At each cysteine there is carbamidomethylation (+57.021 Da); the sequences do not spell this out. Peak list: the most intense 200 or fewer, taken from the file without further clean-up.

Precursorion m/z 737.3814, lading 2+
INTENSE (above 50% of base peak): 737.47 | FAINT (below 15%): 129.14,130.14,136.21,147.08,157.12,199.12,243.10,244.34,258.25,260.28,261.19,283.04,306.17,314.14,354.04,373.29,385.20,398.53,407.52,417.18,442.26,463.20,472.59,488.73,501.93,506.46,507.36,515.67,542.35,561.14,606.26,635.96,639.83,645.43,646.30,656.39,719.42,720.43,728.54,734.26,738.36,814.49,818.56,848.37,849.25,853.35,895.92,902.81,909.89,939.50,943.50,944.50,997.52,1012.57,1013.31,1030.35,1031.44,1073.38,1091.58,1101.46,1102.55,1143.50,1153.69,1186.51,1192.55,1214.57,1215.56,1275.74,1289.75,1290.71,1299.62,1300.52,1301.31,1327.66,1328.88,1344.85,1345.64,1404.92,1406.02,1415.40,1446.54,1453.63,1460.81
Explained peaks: no ion series assigned
Interpretation: unknown
Observed mass: 1472.748 Da

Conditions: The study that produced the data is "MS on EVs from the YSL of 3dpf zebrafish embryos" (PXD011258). The sample originates from Danio rerio. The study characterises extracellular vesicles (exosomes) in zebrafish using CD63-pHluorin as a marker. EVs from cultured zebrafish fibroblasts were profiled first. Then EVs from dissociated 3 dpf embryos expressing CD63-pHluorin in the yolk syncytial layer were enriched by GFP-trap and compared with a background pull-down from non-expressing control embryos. Sample details: material: extracellular vesicles. Digestion enzyme: trypsin. The mass spectrometer used was LTQ Orbitrap, with HCD as the fragmentation method. Expect fragment mass errors of up to 0.5 m/z.